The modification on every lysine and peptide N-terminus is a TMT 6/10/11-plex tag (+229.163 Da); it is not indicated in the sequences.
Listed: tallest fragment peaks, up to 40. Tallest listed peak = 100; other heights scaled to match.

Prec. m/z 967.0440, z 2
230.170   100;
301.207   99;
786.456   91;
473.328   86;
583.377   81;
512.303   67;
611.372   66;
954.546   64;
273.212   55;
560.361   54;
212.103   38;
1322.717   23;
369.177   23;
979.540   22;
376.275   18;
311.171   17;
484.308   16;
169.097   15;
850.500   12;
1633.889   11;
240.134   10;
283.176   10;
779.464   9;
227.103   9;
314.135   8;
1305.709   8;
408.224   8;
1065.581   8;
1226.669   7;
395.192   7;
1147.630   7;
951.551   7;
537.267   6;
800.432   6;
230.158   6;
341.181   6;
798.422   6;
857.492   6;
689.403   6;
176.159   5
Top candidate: APNVPAAEPAPESPK
Confidence: very high
Precursor error: +0.6 ppm
Matched intensity: 95%
Backbone bonds with an ion: 12 of 14
Observed mass: 1932.073 Da
Order not shown by the fragments: P2-N3, P5-A6
Peaks accounted for:
376.275 y1
473.328 y2
560.361 y3
689.403 y4
786.456 y5
857.492 y6
954.546 y7
1322.717 y11
301.207 b1
512.303 b3
611.372 b4
779.464 b6
850.500 b7
979.540 b8
1147.630 b10
1065.581 y8-H2O
1226.669 b11-H2O
273.212 a1
484.308 a3
583.377 a4
951.551 a8
169.097 internal PA
212.103 internal PN
227.103 internal EP
240.134 internal PAA
311.171 internal PNV
314.135 internal PES
369.177 internal PAAE
395.192 internal EPAP
408.224 internal PNVP
537.267 internal PAAEPA
230.170 tag ion

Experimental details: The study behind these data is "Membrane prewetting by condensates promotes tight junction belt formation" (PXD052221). Sample from Canis lupus familiaris. Experimental condition: strain: MDCK-II. Proteins were cut into peptides with trypsin. Measured on Orbitrap Fusion Lumos.